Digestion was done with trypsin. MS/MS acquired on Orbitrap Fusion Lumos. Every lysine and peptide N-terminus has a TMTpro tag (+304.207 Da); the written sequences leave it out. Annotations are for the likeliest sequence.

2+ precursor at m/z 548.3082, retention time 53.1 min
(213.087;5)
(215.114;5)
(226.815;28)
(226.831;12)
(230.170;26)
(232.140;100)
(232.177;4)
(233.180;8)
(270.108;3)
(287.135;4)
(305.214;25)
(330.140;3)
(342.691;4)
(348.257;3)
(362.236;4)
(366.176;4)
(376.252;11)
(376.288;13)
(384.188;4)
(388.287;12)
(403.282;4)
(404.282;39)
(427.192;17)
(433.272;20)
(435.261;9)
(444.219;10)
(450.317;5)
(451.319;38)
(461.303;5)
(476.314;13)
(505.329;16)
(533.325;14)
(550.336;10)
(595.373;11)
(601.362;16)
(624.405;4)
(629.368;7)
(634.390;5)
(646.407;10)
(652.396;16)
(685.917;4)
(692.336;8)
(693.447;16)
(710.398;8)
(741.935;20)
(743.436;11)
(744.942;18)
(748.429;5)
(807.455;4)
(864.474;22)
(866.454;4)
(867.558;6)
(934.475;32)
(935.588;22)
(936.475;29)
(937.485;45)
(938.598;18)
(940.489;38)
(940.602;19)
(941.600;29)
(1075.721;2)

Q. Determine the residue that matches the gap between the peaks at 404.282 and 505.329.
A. A difference of 101.047 is observed; it matches threonine (T), residue mass 101.048.

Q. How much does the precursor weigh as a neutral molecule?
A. Taking the proton mass 1.00728 off the m/z and then multiplying by 2 gives 1094.602 Da.

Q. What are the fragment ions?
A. 215.114 [y2-NH3], 232.140 [y2], 270.108 [int. PDG], 305.214 [whole tag], 330.140 [y3-NH3], 376.288 [a1], 404.282 [b1], 427.192 [y4-NH3], 444.219 [y4], 505.329 [b2], 624.405 [a3], 634.390 [b3-H2O], 652.396 [b3], 692.336 [y6], 864.474 [b5]

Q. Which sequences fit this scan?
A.
#1 VTFPDGR, strong

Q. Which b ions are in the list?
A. b1, b2, b3 and b5.

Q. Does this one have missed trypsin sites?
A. No missed cleavages.